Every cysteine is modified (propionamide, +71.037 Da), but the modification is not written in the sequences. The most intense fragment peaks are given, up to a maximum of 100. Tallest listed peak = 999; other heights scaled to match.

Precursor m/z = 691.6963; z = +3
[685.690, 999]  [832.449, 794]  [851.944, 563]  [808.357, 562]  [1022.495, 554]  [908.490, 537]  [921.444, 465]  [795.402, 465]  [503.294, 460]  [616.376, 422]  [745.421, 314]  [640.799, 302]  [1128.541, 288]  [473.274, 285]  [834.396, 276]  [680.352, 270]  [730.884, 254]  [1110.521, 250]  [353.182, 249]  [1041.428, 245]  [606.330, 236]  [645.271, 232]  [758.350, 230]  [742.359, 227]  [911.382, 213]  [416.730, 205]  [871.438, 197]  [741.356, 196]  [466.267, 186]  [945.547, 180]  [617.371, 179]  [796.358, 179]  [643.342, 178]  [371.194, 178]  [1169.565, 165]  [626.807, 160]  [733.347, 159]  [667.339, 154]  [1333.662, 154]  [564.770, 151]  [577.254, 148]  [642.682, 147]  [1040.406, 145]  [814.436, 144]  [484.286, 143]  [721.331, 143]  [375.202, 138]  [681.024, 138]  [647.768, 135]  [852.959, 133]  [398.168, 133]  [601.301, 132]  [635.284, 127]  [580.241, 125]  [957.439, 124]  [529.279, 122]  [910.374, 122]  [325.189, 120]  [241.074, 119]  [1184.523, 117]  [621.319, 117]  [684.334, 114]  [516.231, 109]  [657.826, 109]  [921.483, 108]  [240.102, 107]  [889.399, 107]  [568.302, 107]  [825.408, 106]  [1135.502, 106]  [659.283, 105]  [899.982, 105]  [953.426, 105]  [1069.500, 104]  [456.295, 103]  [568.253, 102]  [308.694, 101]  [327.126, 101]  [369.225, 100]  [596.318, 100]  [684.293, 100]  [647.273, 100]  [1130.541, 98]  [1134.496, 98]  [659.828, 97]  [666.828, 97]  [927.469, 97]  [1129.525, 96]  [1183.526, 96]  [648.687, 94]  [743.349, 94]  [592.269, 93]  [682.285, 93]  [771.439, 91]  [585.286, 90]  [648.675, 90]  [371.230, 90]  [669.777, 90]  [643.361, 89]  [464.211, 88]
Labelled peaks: 375.202 = y3 +AER | 503.294 = y4 +K | 616.376 = y5 +L | 308.694 = y5 2+ | 745.421 = y6 +E | 832.449 = y7 +S | 416.730 = y7 2+ | 945.547 = y8 +I | 473.274 = y8 2+ | 666.828 = y11 2+ +EEE | 730.884 = y12 2+ +K | 795.402 = y13 2+ +E | 851.944 = y14 2+ +L | 568.302 = y14 3+ | 908.490 = y15 2+ +L | 371.194 = b3 +EQL | 484.286 = b4 +L | 1128.541 = b9 | 564.770 = b9 2+ | 621.319 = b10 2+ +I | 814.436 = y7-H2O | 529.279 = y9-NH3 2+ | 657.826 = y11-H2O 2+ | 899.982 = y15-NH3 2+ | 240.102 = b2-H2O | 353.182 = b3-H2O | 466.267 = b4-H2O | 1110.521 = b9-H2O | 685.690 = precursor-H2O 3+ | 371.230 = LEK internal | 516.231 = EKEE internal
Peptide: EQLLEKEEEISELKAER (0.99)
Calculated mass: 2072.0637 Da
Error: +1.6 ppm
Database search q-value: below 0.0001
Protein match: Liprin-alpha-2 (PPFIA2, O75334)
Protein's organism: Homo sapiens
Residues whose order the peaks leave open: E1-Q2, A15-R17

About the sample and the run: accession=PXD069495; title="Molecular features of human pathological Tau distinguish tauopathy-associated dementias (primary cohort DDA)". Origin (species): Homo sapiens. Conditions of this sample: material: cerebral cortex; clinical group: chronic traumatic encephalopathy; extract: sarkosyl-insoluble fraction. The digesting enzyme was trypsin. Instrument used: timsTOF Pro.